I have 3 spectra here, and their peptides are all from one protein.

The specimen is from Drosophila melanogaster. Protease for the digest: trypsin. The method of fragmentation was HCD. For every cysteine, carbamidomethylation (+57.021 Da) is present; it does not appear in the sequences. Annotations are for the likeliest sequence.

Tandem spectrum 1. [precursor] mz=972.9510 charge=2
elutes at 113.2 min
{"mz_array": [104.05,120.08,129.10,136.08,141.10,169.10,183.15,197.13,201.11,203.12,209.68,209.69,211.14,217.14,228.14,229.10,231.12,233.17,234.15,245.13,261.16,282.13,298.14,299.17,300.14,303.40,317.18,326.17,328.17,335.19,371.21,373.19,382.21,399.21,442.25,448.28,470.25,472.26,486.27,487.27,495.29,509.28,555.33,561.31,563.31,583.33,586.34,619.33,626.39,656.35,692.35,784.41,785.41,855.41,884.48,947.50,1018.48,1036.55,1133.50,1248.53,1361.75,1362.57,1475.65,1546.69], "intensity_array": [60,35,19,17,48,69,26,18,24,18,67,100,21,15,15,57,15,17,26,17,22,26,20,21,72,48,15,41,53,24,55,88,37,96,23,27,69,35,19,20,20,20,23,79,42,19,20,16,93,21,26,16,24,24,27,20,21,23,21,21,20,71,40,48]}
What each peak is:
m/z 234.15: y2+
m/z 335.19: y3+
m/z 448.28: y4+
m/z 563.31: y5+
m/z 692.35: y6+
m/z 855.41: y7+
m/z 1018.48: y8+
m/z 1133.50: y9+
m/z 1248.53: y10+
m/z 1362.57: y11+
m/z 1475.65: y12+
m/z 1546.69: y13+
m/z 169.10: b2+
m/z 300.14: b3+
m/z 399.21: b4+
m/z 470.25: b5+
m/z 583.33: b6+
m/z 129.10: y1-H2O+
m/z 317.18: y3-H2O+
m/z 282.13: b3-H2O+
m/z 141.10: a2+
m/z 371.21: a4+
m/z 442.25: a5+
m/z 555.33: a6+
m/z 299.17: internal AIN
m/z 328.17: internal PMV
m/z 104.05: imm M
m/z 136.08: imm Y
Proposed sequence: APMVAINDDYYEDLTSK
Match probability: 99%

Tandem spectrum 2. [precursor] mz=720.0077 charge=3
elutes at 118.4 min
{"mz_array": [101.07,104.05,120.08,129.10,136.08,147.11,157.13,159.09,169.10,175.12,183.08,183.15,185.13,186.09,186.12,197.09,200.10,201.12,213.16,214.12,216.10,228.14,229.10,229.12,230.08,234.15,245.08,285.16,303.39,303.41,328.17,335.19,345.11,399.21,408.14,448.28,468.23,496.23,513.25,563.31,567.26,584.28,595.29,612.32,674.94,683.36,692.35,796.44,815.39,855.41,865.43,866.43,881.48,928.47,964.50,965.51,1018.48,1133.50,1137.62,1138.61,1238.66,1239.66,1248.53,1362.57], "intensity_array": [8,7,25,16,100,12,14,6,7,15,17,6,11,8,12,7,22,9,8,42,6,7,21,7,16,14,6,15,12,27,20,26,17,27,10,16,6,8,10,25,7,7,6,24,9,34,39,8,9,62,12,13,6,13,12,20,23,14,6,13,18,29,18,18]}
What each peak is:
m/z 147.11: y1+
m/z 234.15: y2+
m/z 335.19: y3+
m/z 448.28: y4+
m/z 563.31: y5+
m/z 692.35: y6+
m/z 855.41: y7+
m/z 1018.48: y8+
m/z 1133.50: y9+
m/z 567.26: y9++
m/z 1248.53: y10+
m/z 1362.57: y11+
m/z 214.12: b2+
m/z 285.16: b3+
m/z 513.25: b5+
m/z 612.32: b6+
m/z 683.36: b7+
m/z 796.44: b8+
m/z 129.10: y1-H2O+
m/z 197.09: b2-NH3+
m/z 496.23: b5-NH3+
m/z 595.29: b6-NH3+
m/z 186.12: a2+
m/z 157.13: internal AI-CO
m/z 169.10: internal AP
m/z 185.13: internal AI
m/z 186.09: internal NA
m/z 201.12: internal DL-CO
m/z 228.14: internal IN
m/z 229.10: internal PM
m/z 229.12: internal DL
m/z 230.08: internal ND
m/z 245.08: internal ED
m/z 328.17: internal PMV
m/z 345.11: internal NDD
m/z 399.21: internal APMV
m/z 408.14: internal YED
m/z 104.05: imm M
m/z 136.08: imm Y
Proposed sequence: VNAPMVAINDDYYEDLTSK
Match probability: 99%

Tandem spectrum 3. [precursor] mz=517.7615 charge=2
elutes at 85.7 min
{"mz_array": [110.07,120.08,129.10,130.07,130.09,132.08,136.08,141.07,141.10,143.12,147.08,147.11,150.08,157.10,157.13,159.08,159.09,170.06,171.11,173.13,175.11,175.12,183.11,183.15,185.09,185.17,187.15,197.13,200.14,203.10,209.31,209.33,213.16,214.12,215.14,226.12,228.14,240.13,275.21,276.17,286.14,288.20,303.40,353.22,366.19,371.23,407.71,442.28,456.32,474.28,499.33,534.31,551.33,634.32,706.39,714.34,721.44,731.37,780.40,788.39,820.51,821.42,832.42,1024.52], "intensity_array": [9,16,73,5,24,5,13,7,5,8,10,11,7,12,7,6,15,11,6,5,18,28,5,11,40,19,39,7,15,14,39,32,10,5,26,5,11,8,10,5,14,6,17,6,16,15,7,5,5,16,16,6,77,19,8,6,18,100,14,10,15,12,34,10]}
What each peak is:
m/z 175.12: y1+
m/z 288.20: y2+
m/z 474.28: y3+
m/z 634.32: y4+
m/z 731.37: y5+
m/z 366.19: y5++
m/z 832.42: y6+
m/z 203.10: b2+
m/z 714.34: y5-NH3+
m/z 407.71: y6-H2O++
m/z 185.09: b2-H2O+
m/z 286.14: b3-H2O+
m/z 175.11: a2+
m/z 159.09: imm W
Proposed sequence: TTTPCWLR
Match probability: 99%

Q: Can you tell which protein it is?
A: GH08937p (ND-24, Q7JYN2).

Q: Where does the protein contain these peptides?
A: TTTPCWLR (156-163), VNAPMVAINDDYYEDLTSK (201-219), APMVAINDDYYEDLTSK (203-219).

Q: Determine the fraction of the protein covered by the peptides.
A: Coverage: 27 of 269 residues, 10%.